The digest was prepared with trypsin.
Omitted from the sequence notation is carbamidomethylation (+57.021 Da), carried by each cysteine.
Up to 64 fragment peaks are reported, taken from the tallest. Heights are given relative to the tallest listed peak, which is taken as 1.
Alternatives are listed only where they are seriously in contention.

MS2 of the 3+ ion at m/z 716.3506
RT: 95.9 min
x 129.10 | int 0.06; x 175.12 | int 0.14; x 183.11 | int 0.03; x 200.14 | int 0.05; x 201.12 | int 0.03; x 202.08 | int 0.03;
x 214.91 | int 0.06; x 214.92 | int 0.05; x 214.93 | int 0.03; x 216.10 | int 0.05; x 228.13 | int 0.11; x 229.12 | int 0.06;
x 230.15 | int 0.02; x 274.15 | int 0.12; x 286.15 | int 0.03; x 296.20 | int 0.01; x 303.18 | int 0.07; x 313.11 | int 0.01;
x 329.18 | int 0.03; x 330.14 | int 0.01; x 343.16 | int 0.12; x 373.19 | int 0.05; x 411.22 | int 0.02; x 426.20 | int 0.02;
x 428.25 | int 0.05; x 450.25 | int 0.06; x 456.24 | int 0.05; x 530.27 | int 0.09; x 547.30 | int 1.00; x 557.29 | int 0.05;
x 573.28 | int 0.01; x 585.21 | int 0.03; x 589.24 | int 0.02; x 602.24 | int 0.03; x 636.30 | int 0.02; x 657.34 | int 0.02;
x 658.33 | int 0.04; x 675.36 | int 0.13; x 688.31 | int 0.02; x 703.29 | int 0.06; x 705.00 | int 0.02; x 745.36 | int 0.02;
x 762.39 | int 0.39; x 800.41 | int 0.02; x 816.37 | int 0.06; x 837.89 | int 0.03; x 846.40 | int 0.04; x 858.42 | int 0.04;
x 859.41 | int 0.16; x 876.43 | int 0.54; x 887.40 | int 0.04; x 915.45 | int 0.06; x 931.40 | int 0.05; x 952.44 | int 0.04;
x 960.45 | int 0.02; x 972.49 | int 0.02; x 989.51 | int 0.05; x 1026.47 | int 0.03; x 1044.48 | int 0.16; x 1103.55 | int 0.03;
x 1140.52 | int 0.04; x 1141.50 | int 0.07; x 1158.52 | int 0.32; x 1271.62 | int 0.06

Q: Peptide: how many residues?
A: Number of residues: 19.

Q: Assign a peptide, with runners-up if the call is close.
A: GGLDLTKDDENINSQPFQR - 99%

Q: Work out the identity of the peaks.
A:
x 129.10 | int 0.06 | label unassigned; x 175.12 | int 0.14 | label y(1); x 183.11 | int 0.03 | label unassigned; x 200.14 | int 0.05 | label a(3); x 201.12 | int 0.03 | label internal LD-CO; x 202.08 | int 0.03 | label internal NS;
x 214.91 | int 0.06 | label unassigned; x 214.92 | int 0.05 | label unassigned; x 214.93 | int 0.03 | label unassigned; x 216.10 | int 0.05 | label internal SQ; x 228.13 | int 0.11 | label b(3); x 229.12 | int 0.06 | label internal LD;
x 230.15 | int 0.02 | label internal TK; x 274.15 | int 0.12 | label y(4)²⁺; x 286.15 | int 0.03 | label y(2)-NH3; x 296.20 | int 0.01 | label unassigned; x 303.18 | int 0.07 | label y(2); x 313.11 | int 0.01 | label unassigned;
x 329.18 | int 0.03 | label unassigned; x 330.14 | int 0.01 | label internal NSQ; x 343.16 | int 0.12 | label b(4); x 373.19 | int 0.05 | label y(6)-NH3²⁺; x 411.22 | int 0.02 | label unassigned; x 426.20 | int 0.02 | label unassigned;
x 428.25 | int 0.05 | label a(5); x 450.25 | int 0.06 | label y(3); x 456.24 | int 0.05 | label b(5); x 530.27 | int 0.09 | label y(4)-NH3; x 547.30 | int 1.00 | label y(4); x 557.29 | int 0.05 | label b(6);
x 573.28 | int 0.01 | label unassigned; x 585.21 | int 0.03 | label unassigned; x 589.24 | int 0.02 | label unassigned; x 602.24 | int 0.03 | label unassigned; x 636.30 | int 0.02 | label b(12)²⁺; x 657.34 | int 0.02 | label unassigned;
x 658.33 | int 0.04 | label y(5)-NH3; x 675.36 | int 0.13 | label y(5); x 688.31 | int 0.02 | label unassigned; x 703.29 | int 0.06 | label unassigned; x 705.00 | int 0.02 | label unassigned; x 745.36 | int 0.02 | label y(6)-NH3;
x 762.39 | int 0.39 | label y(6); x 800.41 | int 0.02 | label b(8); x 816.37 | int 0.06 | label unassigned; x 837.89 | int 0.03 | label y(14)-NH3²⁺; x 846.40 | int 0.04 | label y(14)²⁺; x 858.42 | int 0.04 | label y(7)-H2O;
x 859.41 | int 0.16 | label y(7)-NH3; x 876.43 | int 0.54 | label y(7); x 887.40 | int 0.04 | label unassigned; x 915.45 | int 0.06 | label b(9); x 931.40 | int 0.05 | label unassigned; x 952.44 | int 0.04 | label unassigned;
x 960.45 | int 0.02 | label y(16)²⁺; x 972.49 | int 0.02 | label y(8)-NH3; x 989.51 | int 0.05 | label y(8); x 1026.47 | int 0.03 | label b(10)-H2O; x 1044.48 | int 0.16 | label b(10); x 1103.55 | int 0.03 | label y(9);
x 1140.52 | int 0.04 | label b(11)-H2O; x 1141.50 | int 0.07 | label b(11)-NH3; x 1158.52 | int 0.32 | label b(11); x 1271.62 | int 0.06 | label b(12)